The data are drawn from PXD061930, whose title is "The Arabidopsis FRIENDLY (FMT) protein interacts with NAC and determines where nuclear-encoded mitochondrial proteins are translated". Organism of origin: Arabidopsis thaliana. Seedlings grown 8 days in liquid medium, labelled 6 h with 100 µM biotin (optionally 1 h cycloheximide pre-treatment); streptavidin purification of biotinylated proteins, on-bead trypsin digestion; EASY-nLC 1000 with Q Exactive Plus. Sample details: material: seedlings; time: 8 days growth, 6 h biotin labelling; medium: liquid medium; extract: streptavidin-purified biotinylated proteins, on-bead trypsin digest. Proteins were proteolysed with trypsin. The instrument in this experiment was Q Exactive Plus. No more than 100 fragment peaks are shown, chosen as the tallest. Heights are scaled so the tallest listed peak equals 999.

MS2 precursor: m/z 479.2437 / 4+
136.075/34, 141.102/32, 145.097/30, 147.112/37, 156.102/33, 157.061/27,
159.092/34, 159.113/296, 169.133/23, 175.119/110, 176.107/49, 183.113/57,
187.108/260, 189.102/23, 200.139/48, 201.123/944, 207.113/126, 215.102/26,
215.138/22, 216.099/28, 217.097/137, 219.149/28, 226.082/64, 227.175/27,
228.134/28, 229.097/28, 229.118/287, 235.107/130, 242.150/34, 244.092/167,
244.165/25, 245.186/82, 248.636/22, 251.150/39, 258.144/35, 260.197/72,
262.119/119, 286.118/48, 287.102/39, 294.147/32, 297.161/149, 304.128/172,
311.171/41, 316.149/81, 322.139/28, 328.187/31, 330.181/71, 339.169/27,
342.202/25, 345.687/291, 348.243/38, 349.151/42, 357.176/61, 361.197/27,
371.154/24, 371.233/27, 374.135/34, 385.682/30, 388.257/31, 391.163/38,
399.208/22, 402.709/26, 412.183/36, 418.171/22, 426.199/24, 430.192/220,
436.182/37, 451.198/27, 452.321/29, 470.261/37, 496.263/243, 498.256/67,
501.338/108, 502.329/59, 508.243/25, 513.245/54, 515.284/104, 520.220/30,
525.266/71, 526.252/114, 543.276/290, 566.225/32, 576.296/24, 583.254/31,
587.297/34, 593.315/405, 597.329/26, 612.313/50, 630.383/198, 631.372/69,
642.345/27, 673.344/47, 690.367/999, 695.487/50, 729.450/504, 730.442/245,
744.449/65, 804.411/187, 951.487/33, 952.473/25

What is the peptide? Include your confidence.
SVENIVFSSFNPPPSHR (very strong)

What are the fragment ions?
175.119 (y1); 399.208 (y3); 496.263 (y4); 248.636 (y4^2); 593.315 (y5); 297.161 (y5^2); 690.367 (y6); 345.687 (y6^2); 804.411 (y7); 402.709 (y7^2); 951.487 (y8); 187.108 (b2); 316.149 (b3); 430.192 (b4); 543.276 (b5); 642.345 (b6); 673.344 (y6-17); 412.183 (b4-18); 525.266 (b5-18); 526.252 (b5-17); 159.113 (a2); 515.284 (a5); 200.139 (int NI-28); 201.123 (int VE-28); 207.113 (int FS-28); 216.099 (int EN-28); 217.097 (int FS-18); 226.082 (int EN-18); 228.134 (int NI); 229.118 (int VE); 235.107 (int FS); 244.092 (int EN); 262.119 (int FN); 304.128 (int FSS-18); 322.139 (int FSS); 349.151 (int SFN); 357.176 (int ENI); 436.182 (int SSFN)

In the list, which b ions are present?
b2, b3, b4, b5 and b6.

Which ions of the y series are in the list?
y1, y3, y4, y5, y6, y7 and y8.

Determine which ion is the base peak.
m/z 690.367 = y6; the last 6 residues (PPPSHR), charge 1+.